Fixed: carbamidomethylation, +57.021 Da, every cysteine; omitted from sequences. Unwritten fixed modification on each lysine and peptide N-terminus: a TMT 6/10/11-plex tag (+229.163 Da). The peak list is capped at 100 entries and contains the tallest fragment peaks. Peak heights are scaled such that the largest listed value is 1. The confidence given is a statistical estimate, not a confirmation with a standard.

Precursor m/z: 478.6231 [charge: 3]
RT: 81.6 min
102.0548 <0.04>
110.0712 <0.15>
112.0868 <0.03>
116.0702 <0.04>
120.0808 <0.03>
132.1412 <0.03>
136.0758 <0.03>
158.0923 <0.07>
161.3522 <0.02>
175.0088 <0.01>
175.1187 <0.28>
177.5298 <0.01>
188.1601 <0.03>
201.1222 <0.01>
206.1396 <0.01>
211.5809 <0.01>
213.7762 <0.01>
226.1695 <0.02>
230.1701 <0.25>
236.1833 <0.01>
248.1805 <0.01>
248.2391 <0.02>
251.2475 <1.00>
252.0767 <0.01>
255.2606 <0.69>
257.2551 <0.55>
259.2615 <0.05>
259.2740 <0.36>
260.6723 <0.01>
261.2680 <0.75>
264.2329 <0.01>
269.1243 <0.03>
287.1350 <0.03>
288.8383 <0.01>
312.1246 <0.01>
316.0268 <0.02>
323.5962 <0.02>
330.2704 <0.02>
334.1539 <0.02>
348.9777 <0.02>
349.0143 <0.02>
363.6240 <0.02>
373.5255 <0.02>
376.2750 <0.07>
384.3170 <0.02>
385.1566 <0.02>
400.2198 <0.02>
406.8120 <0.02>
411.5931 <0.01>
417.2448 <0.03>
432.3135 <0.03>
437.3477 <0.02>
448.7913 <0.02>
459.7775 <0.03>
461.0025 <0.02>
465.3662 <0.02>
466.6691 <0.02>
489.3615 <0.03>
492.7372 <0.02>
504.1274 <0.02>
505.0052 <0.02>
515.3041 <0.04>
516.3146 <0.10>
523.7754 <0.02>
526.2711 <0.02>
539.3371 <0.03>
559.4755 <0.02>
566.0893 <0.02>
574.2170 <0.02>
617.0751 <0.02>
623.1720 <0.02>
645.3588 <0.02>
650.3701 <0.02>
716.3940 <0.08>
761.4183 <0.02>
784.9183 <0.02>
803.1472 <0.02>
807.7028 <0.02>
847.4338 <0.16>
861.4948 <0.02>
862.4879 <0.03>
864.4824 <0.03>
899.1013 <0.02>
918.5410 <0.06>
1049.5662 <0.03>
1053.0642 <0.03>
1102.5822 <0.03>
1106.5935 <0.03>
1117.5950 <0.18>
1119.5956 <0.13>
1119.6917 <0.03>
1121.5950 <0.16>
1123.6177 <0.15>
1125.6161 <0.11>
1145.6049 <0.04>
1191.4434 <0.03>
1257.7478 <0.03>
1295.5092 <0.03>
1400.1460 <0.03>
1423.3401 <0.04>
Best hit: KMAEVLER (90%)
Elemental formula: C57[13C]8H114N14[15N]2O17S
Monoisotopic mass: 1432.8478 Da
Bond coverage: 6 of 7
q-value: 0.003
Species: Mytilus galloprovincialis
Measured neutral mass: 1432.847 Da
Order taken from the database: L6-E7
Fragment matches:
- immonium E, 102.0548
- immonium R-NH3, 112.0868
- y_1-NH3, 158.0923
- y_1, 175.1187
- whole tag, 230.1701
- y_2-NH3, 287.1350
- y_3-NH3, 400.2198
- y_3, 417.2448
- b_4 2+, 459.7775
- y_4, 516.3146
- y_5, 645.3588
- y_6, 716.3940
- y_7, 847.4338
- b_4, 918.5410

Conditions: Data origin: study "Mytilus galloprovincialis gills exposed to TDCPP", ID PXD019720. Species: Mytilus galloprovincialis. The sample: run type: fraction series; material: gills; mixed conditions: control, solvent control (acetone) and TDCPP 10 µg/L at 7 and 28 days; extract: high pH reversed-phase peptide fraction; fraction: fraction 5. The peptides result from digestion with trypsin. Mass spectrometer used: LTQ Orbitrap Elite.